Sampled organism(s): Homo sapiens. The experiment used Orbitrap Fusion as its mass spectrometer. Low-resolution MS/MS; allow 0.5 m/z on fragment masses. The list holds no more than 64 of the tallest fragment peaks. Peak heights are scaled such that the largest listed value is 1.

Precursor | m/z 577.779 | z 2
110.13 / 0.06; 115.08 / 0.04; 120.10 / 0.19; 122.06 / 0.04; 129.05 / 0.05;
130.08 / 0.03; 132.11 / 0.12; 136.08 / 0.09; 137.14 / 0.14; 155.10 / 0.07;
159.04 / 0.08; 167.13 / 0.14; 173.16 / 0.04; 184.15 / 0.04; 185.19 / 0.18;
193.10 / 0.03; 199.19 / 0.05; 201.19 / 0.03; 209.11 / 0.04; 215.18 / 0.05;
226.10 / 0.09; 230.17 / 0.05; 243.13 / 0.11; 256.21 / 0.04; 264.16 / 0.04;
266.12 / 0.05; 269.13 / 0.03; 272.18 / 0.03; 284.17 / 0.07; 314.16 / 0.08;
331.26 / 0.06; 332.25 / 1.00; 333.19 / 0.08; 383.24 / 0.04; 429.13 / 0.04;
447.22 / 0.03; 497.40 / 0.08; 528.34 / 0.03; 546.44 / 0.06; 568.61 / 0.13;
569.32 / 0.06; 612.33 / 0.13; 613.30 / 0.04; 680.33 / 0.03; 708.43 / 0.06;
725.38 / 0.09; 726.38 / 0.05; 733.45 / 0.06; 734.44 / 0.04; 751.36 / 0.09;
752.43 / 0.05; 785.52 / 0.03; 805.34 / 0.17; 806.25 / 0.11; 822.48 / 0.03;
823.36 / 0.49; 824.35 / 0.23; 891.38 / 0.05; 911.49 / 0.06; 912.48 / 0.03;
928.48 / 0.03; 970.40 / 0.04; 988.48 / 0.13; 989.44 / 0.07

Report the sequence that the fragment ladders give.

Precursor neutral mass is 1153.543 Da (m/z 577.779, charge state 2+).

y series, read from the C-terminus, starting from water plus a proton (19.018):
y ion 185.19: +166.17 = an open gap
y ion 332.25: +147.06 = F
y ion 447.22: +114.97 = D
y ion 891.38: +444.16 = an open gap
y ion 988.48: +97.10 = P
Delta (MH+ - last y): 166.07 = an open gap

We read the b series from the N-terminus, starting from a proton (1.007):
b ion 264.16: +263.15 = an open gap
b ion 708.43: +444.27 = an open gap
b ion 823.36: +114.93 = D
Step from the last b ion to MH+ less water: 313.18 = an open gap

From these steps alone: [166.07 Da]P[444.27 Da]DF[166.17 Da].

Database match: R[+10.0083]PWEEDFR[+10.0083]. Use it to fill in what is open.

The gap of 166.07 is R[+10.0083], calculated 166.109.
The gap of 444.27 is WEE, calculated 444.164.
The gap of 166.17 is R[+10.0083], calculated 166.109.
Total: 1153.542 Da calculated, 1153.543 Da from the precursor.

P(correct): 99%
Peak annotations: 120.10 is F immonium, 159.04 is W immonium, 167.13 is y1-H2O, 185.19 is y1, 264.16 is b2, 314.16 is y2-H2O, 332.25 is y2, 447.22 is y3, 568.61 is parent-H2O²⁺, 708.43 is b5, 805.34 is b6-H2O, 806.25 is b6-H2O+i, 823.36 is b6, 824.35 is b6+i, 891.38 is y6, 988.48 is y7, 989.44 is y7+i